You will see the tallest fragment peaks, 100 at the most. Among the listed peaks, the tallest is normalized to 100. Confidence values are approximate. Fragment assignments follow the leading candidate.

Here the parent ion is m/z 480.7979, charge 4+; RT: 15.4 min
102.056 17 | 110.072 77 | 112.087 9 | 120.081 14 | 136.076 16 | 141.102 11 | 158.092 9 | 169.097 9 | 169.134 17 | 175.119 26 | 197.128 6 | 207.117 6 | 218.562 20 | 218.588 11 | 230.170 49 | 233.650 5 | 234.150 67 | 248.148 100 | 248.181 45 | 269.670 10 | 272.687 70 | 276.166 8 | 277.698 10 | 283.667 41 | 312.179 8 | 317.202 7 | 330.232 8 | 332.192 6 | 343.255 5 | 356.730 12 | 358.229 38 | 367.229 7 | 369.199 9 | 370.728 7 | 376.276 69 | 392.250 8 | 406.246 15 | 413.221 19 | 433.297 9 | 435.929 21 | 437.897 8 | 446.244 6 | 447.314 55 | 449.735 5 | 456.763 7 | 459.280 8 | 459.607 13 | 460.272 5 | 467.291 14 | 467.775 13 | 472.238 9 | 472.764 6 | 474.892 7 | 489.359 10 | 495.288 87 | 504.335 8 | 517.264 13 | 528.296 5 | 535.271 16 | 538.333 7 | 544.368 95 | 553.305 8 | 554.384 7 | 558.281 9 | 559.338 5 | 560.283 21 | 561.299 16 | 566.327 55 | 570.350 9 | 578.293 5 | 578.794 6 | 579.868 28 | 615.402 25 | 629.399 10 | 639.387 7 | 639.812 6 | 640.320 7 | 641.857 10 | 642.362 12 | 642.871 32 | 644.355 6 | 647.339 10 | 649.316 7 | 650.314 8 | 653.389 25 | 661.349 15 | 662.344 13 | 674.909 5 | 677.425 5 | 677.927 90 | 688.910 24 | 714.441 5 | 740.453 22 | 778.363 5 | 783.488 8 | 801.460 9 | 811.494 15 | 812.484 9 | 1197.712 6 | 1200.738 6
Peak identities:
| m/z | ion |
|---|---|
| 102.056 | Imm-E |
| 110.072 | Imm-H |
| 141.102 | int. AP-CO |
| 169.097 | int. AP |
| 169.134 | int. PV-CO |
| 197.128 | int. PV |
| 230.170 | cleaved tag |
| 248.148 | b2^2+ |
| 272.687 | y3^2+ |
| 283.667 | b3^2+ |
| 330.232 | a1 |
| 332.192 | b4^2+ |
| 358.229 | b1 |
| 376.276 | y1 |
| 435.929 | b8^3+ |
| 447.314 | y2 |
| 459.607 | b9^3+ |
| 467.291 | a2 |
| 495.288 | b2 |
| 538.333 | a3 |
| 544.368 | y3 |
| 554.384 | int. PVK(tmt) |
| 566.327 | b3 |
| 579.868 | y7^2+ |
| 615.402 | y4 |
| 629.399 | y8^2+ |
| 653.389 | b8^2+ |
| 677.927 | y9^2+ |
| 688.910 | b9^2+ |
| 740.453 | int. PVK(tmt)GE |
| 801.460 | y6 |
| 811.494 | int. PVK(tmt)GEA |
What it could be:
1. (tmt)-QHAPVK(tmt)GEAPAK(tmt)	99%
Modifications: a TMT 6/10/11-plex tag on the N-terminus, a TMT 6/10/11-plex tag on K6 and a TMT 6/10/11-plex tag on K12; Monoisotopic mass: 1919.1561 Da; Intensity explained: 60%; Bonds covered: 10 of 11; Protein's organism: Rattus norvegicus; Neutral mass: 1919.162 Da

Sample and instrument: This one is from Rattus norvegicus. Conditions of this sample: material: adenohypophysis; multiplexed conditions: negative control and GnRH (gonadorelin) treated. Digestion protease: trypsin. The fragmentation method was HCD, and the measurements were made on Q Exactive HF.